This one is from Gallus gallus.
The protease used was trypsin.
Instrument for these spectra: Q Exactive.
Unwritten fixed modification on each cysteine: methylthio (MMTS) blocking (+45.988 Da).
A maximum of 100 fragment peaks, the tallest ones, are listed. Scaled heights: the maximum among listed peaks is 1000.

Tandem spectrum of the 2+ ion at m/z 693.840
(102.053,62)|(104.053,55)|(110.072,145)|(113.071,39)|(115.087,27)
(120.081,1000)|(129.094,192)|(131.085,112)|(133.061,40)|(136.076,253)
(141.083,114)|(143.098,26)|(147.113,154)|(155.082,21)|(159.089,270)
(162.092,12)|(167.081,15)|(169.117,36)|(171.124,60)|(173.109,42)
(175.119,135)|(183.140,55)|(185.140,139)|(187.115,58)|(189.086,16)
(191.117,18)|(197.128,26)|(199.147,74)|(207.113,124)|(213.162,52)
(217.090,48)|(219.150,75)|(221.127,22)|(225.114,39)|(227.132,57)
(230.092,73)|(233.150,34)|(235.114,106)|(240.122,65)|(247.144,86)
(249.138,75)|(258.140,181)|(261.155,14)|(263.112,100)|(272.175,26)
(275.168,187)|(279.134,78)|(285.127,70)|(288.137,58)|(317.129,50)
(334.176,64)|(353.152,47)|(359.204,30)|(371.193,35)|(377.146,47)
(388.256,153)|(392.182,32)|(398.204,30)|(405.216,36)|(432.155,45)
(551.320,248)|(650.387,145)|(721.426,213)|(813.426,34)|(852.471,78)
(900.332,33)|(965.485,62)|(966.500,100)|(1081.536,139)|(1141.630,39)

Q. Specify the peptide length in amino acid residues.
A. 12 residues.

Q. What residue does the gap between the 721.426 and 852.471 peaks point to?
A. The gap comes to 131.045. The residue that fits is methionine (M), residue mass 131.040.

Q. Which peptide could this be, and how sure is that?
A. ASFDNMAVYLQK (confidence 99%)

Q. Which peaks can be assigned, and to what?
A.
imm. M: 104.053
imm. F: 120.081
imm. Y: 136.076
y1: 147.113
y2: 275.168
b3-H2O: 288.137
int NMA: 317.129
int AVY: 334.176
int FDN: 377.146
y3: 388.256
int YLQ: 405.216
int DNMA: 432.155
y4: 551.320
y5: 650.387
y6: 721.426
y7: 852.471
y8: 966.500
y9: 1081.536